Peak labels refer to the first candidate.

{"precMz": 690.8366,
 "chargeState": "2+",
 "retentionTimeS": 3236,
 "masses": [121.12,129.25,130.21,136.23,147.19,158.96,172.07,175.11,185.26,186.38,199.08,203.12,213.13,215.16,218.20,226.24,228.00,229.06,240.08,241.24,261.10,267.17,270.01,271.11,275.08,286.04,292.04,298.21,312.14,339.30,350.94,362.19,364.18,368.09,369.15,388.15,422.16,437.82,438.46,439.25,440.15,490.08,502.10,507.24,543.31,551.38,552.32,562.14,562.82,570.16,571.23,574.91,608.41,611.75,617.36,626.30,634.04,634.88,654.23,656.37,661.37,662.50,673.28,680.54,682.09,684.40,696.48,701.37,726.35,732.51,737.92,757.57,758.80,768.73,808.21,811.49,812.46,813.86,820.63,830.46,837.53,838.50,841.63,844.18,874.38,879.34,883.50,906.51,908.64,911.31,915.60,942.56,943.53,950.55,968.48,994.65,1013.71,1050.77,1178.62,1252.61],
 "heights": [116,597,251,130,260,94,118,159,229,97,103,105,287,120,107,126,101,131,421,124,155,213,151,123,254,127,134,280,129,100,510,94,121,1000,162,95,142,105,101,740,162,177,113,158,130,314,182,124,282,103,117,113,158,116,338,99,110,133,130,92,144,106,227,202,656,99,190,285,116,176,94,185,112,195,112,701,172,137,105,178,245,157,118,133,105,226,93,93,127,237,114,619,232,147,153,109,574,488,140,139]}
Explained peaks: 129.25 y1-H2O, 136.23 Y immonium, 147.19 y1, 240.08 b2, 368.09 b3, 369.15 b3 isotope, 422.16 b4-NH3, 438.46 y3, 439.25 b4, 440.15 b4 isotope, 551.38 y4, 680.54 y5, 682.09 parent-H2O++, 701.37 b6, 811.49 y6, 812.46 y6 isotope, 830.46 b7, 942.56 y7, 1013.71 y8
Putative peptide: [-17.0265]-QQQAMMELYKK
Match confidence: 0.99
Runners-up: none
Modified residues: cyclisation to pyroglutamate on the N-terminus; Formula: C60H97N15O18S2; Calculated monoisotopic mass: 1379.6577 Da; Precursor error: +0.7 ppm; Intensity explained: 37%; Species: Methylorubrum extorquens; Order not shown by the fragments: Q1-Q2, Y9-K10

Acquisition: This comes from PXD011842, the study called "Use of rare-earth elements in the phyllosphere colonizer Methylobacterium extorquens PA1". The sample is from Methylorubrum extorquens PA1. Sample details: strain: PA1; material: bacterial cells. Digestion enzyme: trypsin. The measurements used Orbitrap Fusion as the mass spectrometer and HCD for fragmentation. Low-resolution MS/MS; allow 0.5 m/z on fragment masses.